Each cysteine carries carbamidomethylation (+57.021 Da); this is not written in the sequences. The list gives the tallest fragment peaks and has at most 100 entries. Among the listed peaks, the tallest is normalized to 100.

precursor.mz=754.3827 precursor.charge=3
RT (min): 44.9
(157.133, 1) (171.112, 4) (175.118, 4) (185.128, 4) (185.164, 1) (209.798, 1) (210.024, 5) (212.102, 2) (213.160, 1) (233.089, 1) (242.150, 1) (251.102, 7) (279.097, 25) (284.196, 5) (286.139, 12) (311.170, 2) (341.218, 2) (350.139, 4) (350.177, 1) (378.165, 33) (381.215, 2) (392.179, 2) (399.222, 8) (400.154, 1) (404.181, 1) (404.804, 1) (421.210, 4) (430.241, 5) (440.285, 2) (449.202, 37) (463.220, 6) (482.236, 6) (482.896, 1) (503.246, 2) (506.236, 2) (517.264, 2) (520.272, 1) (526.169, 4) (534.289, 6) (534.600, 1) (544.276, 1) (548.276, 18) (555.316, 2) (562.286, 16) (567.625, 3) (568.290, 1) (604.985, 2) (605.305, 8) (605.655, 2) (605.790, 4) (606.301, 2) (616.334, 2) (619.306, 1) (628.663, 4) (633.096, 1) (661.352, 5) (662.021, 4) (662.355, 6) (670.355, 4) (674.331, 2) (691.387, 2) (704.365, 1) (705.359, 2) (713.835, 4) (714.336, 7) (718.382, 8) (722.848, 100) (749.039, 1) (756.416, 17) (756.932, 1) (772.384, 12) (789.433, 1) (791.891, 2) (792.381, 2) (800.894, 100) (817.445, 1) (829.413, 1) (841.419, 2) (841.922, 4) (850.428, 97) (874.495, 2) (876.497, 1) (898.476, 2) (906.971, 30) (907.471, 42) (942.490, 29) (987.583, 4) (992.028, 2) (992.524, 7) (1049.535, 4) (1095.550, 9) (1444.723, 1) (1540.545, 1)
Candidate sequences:
#1 YDVAIVGVPHDSGTTYRPGTR, 99%
Mods: none; Formula: C99H153N29O32; Calculated mass: 2260.1236 Da; Mass error: +1.2 ppm; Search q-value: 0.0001; From protein: Guanidine hydrolase (gdmH, P73270); Residues the ladder does not order: S12-R17, P18-T20
What each peak is:
y15++ 800.89
y13++ 722.85
y16++ 850.43
y17++ iso1 907.47
b4+ 449.20
b3+ 378.17
y17++ 906.97
y18++ 942.49
b2+ 279.10
y10++ 548.28
b5+ 562.29
y14++ 772.38
internal-DVA 286.14
y10+ 1095.55
internal-DVAI 399.22
b7+ 718.38
y13-NH3++ 714.34
a2+ 251.10
a5+ 534.29
y4+ 430.24
internal-VAI 284.20
b6+ 661.35
y16-NH3++ 841.92
y18+++ 628.66
y1+ 175.12
internal-AI 185.13
a4+ 421.21
y13-H2O++ 713.84
y11++ 605.79
y20++ 1049.54
internal-VA 171.11
y19++ 992.03
y16-H2O++ 841.42
internal-AIVG 341.22
y12++ 674.33
y15-H2O++ 791.89
y15-NH3++ 792.38
internal-IV-CO 185.16
b8+ 817.45
internal-IV 213.16
internal-AI-CO 157.13
b5-H2O+ 544.28

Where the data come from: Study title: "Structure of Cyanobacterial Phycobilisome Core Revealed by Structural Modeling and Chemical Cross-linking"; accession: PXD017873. The sample was obtained from Synechocystis sp. PCC 6803 substr. GT-S. Conditions of this sample: treatment: BS3 chemical cross-linking. Protein digestion was performed with trypsin. These spectra were measured on Q Exactive HF.